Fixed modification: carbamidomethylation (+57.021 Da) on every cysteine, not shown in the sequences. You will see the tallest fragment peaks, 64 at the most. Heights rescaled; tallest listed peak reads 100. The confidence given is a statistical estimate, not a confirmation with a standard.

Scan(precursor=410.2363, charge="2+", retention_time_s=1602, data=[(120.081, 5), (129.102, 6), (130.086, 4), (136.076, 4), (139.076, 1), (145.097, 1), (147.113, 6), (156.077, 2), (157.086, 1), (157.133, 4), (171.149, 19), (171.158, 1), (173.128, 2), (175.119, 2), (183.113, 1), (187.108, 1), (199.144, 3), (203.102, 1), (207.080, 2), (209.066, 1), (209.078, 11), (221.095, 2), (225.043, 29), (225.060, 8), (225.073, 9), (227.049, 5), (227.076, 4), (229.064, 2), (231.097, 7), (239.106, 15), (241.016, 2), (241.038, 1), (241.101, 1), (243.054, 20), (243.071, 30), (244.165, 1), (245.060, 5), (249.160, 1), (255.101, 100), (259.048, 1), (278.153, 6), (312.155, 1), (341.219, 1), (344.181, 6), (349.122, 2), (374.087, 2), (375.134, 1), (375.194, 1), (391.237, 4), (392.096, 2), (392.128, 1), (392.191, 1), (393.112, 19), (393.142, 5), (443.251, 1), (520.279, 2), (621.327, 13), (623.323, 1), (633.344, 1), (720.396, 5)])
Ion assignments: 147.113 is y1 +K | 278.153 is y2 +M | 391.237 is y3 +L | 520.279 is y4 +E | 621.327 is y5 +T | 720.396 is y6 +V | 199.144 is b2 +VV | 129.102 is y1-18 | 130.086 is y1-17 | 171.149 is a2
Ranking: {"VVTELMK": 0.95}
Modifications: none; Chemical formula: C36H66N8O11S; Monoisotopic mass: 818.4572 Da; Error: +1.1 ppm; Protein: Ribosomal protein S6 kinase alpha-3 (RPS6KA3, P51812); Position in protein: 491-497; Residues the ladder does not order: none

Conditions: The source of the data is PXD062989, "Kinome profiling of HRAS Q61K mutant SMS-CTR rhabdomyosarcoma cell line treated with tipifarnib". The sample was sourced from Homo sapiens. The sample: strain: SMS-CTR; material: rhabdomyosarcoma cell line; genotype: HRAS Q61K mutant; extract: multiplexed kinase inhibitor bead enrichment. The proteins underwent trypsin digestion. Acquired on Q Exactive HF with HCD.